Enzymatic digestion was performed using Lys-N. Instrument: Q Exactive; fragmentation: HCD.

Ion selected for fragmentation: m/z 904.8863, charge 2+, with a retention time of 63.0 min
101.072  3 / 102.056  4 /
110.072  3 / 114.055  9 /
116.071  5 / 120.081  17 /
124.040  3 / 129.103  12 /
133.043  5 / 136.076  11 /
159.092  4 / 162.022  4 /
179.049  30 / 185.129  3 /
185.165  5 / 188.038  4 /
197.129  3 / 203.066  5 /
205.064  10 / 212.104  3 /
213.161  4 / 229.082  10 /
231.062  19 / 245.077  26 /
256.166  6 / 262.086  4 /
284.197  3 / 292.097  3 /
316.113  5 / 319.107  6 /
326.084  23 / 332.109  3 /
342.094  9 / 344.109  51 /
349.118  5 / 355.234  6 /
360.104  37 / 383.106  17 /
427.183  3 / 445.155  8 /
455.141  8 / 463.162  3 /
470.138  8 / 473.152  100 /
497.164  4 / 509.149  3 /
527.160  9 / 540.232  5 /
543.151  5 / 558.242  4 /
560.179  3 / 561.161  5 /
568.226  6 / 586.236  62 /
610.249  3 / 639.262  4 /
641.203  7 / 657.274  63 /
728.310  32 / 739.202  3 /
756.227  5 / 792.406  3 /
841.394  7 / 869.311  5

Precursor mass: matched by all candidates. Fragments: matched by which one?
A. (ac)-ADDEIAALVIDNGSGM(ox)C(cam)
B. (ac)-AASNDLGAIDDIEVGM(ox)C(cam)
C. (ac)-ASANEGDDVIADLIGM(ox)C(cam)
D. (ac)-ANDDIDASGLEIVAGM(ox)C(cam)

Option A, (ac)-ADDEIAALVIDNGSGM(ox)C(cam). Matched ions (b and y): 16 for A, 4 for B, 4 for C and 4 for D.

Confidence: 99%
Labelled peaks:
473.152 → b(4)
657.274 → b(6)
586.236 → b(5)
344.109 → b(3)
360.104 → int(DDE)
728.310 → b(7)
179.049 → y(1)
245.077 → int(DE)
326.084 → y(2)
231.062 → int(DD)
383.106 → y(3)
229.082 → b(2)
205.064 → int(GM(ox))
527.160 → y(5)
342.094 → int(DDE-H2O)
114.055 → b(1)
455.141 → b(4)-H2O
470.138 → y(4)
445.155 → a(4)
641.203 → y(6)
841.394 → b(8)
568.226 → b(5)-H2O
355.234 → int(AALV)
319.107 → y(3)-CH4SO
256.166 → int(IAA)
756.227 → y(7)
349.118 → int(GSGM(ox))
316.113 → a(3)
133.043 → immonium C(cam)
203.066 → int(DD-CO)
185.165 → int(LV-CO)
869.311 → y(8)
262.086 → y(2)-CH4SO
213.161 → int(LV)
558.242 → a(5)
102.056 → immonium E
639.262 → b(6)-H2O
284.197 → int(ALV)
739.202 → y(7)-NH3
292.097 → int(SGM(ox))
509.149 → y(5)-H2O
185.129 → int(IA)
463.162 → y(5)-CH4SO